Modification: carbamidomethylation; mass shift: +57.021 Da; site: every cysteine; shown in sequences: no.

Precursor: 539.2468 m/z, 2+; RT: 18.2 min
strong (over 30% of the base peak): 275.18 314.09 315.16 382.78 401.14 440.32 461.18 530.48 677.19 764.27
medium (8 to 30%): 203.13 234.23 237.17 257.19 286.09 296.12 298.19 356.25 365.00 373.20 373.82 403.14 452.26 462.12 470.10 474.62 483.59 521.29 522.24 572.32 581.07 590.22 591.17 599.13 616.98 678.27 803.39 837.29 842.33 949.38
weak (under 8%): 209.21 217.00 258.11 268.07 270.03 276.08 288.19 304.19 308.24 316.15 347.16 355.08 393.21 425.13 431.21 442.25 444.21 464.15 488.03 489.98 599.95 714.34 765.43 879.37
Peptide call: [-17.0265]-QSDSSEWKK (firm)
Modifications: cyclisation to pyroglutamate on the N-terminus
Bonds covered: 7 of 8
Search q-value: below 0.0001
From protein: Acetolactate synthase large subunit (ilvB, P37251)
Residues: 349-357
Species: Bacillus subtilis
Neutral mass: 1076.479 Da
Residues whose order the peaks leave open: none
Peaks accounted for: y2 275.18, y3 461.18, y4 590.22, y5 677.19, y6 764.27, y6 2+ 382.78, y7 879.37, y7 2+ 440.32, y8 2+ 483.59, b3 314.09, b4 401.14, b5 488.03, b6 616.98, b7 803.39, y2-H2O 257.19, y3-NH3 444.21, y4-H2O 572.32, y8-NH3 949.38, b5-H2O 470.10, b6-H2O 599.13, a3 286.09, b3-H2O or y4 2+ 296.12, parent-H2O 2+ 530.48, y3 isotope 462.12, y4 isotope 591.17, y5 isotope 678.27, y6 isotope 765.43

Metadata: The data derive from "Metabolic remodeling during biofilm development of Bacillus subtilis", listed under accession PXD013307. Sampled organism(s): Bacillus subtilis subsp. subtilis NCIB 3610 = ATCC 6051 = DSM 10. Conditions of this sample: strain: NCIB 3610; material: pellicle biofilm cells; time: 32 h. Digestion: trypsin. Frag. method: HCD. Low-resolution MS/MS; allow 0.5 m/z on fragment masses.